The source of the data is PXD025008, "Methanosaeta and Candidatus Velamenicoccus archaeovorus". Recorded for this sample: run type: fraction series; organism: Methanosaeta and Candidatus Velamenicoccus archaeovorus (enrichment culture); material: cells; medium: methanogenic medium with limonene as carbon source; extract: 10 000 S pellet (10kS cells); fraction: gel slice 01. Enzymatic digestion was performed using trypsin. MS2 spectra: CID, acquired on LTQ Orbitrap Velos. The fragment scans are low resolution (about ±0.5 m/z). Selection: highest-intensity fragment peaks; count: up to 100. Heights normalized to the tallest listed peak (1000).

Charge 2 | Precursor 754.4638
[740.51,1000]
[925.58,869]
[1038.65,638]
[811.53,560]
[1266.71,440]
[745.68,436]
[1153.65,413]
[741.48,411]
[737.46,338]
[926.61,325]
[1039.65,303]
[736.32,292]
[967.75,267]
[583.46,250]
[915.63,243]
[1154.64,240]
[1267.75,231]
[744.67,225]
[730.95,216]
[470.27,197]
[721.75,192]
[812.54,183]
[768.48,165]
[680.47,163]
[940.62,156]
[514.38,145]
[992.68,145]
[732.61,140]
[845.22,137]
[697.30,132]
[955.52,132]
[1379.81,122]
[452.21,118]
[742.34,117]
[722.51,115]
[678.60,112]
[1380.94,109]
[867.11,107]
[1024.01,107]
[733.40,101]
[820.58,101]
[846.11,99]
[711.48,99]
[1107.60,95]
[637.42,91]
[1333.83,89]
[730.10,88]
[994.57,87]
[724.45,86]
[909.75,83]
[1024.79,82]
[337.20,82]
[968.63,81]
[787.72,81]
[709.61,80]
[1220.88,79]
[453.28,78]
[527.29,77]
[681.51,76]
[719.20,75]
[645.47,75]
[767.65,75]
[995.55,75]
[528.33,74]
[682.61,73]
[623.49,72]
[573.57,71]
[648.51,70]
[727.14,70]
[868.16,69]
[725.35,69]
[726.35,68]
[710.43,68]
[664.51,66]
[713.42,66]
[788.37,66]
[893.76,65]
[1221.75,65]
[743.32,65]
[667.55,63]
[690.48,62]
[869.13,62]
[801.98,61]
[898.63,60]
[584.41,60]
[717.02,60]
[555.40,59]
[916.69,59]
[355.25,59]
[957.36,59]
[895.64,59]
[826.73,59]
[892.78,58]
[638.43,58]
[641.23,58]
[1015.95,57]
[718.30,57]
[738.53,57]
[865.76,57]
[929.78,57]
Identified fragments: 337.20 = b3-18, 355.25 = b3, 452.21 = b4-18, 470.27 = b4, 514.38 = y4, 555.40 = a5, 583.46 = b5, 584.41 = b5 M+1, 680.47 = b6-17, 681.51 = b6-17 M+1, 690.48 = y12^2, 697.30 = b6, 740.51 = y6, 741.48 = y6 M+1, 745.68 = precursor-18^2, 768.48 = b7, 811.53 = y7, 812.54 = y7 M+1, 925.58 = y8, 926.61 = y8 M+1, 994.57 = b9, 1038.65 = y9, 1039.65 = y9 M+1, 1107.60 = b10, 1153.65 = y10, 1154.64 = y10 M+1, 1220.88 = b11, 1221.75 = b11 M+1, 1266.71 = y11, 1267.75 = y11 M+1, 1333.83 = b12, 1379.81 = y12, 1380.94 = y12 M+1
Candidate: KLLDLNAPEIIIR (99%)
Calculated mass: 1506.9134 Da
Precursor error: -0.2 ppm
Explained intensity: 56%
Bonds covered: 11 of 12
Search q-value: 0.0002
Neutral mass: 1506.913 Da
Order taken from the database: P8-E9